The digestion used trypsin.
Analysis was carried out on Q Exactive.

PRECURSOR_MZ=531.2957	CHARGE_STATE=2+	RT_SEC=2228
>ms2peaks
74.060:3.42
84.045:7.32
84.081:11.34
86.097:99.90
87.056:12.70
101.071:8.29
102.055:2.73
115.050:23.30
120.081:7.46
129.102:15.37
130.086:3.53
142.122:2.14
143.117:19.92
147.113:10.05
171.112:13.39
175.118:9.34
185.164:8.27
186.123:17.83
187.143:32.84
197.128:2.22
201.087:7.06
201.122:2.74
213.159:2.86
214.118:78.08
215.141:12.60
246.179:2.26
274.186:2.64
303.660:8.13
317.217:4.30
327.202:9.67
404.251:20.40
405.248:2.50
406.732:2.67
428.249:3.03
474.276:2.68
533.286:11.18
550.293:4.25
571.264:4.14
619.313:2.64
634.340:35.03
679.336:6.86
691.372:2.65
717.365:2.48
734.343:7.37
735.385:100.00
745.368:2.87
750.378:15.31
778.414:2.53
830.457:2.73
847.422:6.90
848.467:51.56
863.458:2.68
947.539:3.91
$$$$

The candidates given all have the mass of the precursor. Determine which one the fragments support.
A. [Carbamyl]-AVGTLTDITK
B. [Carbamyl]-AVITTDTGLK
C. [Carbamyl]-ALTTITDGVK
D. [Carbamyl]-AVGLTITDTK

B, which is [Carbamyl]-AVITTDTGLK. b and y ion matches: 6 for A, 13 for B, 5 for C and 6 for D.

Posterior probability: 85%
Assigned peaks:
- 147.113: y1 +K
- 317.217: y3 +GL
- 533.286: y5 +DT
- 634.340: y6 +T
- 735.385: y7 +T
- 848.467: y8 +I
- 947.539: y9 +V
- 474.276: y9(2+)
- 115.050: b1 +[Carbamyl]-A
- 214.118: b2 +V
- 327.202: b3 +I
- 428.249: b4 +T
- 745.368: b7 +TDT
- 129.102: y1-H2O
- 130.086: y1-NH3
- 830.457: y8-H2O
- 87.056: a1
- 186.123: a2
- 143.117: int. GL-CO
- 171.112: int. GL
- 185.164: int. VI-CO
- 187.143: int. IT-CO
- 197.128: int. IT-H2O
- 213.159: int. VI
- 215.141: int. IT
- 74.060: imm. T
- 84.081: imm. K-NH3
- 86.097: imm. L/I